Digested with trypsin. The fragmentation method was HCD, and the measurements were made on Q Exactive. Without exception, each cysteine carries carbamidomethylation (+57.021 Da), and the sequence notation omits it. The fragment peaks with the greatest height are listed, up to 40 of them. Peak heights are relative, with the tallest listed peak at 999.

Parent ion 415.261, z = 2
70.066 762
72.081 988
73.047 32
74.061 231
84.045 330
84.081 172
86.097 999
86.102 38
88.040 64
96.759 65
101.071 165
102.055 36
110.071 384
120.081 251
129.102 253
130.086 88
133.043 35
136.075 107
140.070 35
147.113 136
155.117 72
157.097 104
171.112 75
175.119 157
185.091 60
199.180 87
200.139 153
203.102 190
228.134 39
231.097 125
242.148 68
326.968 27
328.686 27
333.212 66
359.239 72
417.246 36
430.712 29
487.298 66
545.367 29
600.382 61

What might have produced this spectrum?
#1 VGQIVSVK - high

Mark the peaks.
{"Imm-L/I": 86.097, "Imm-V": 72.081, "Imm-Q-NH3": 84.045, "a2": 129.102, "Imm-K-NH3": 84.081, "Imm-Q": 101.071, "y1": 147.113, "b2": 157.097, "y1-NH3": 130.086, "y3": 333.212, "y5": 545.367}

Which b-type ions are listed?
b2.

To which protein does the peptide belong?
tRNA-binding domain-containing protein (TRIADDRAFT_56472, B3RY85, Trichoplax adhaerens), residues 288 to 295.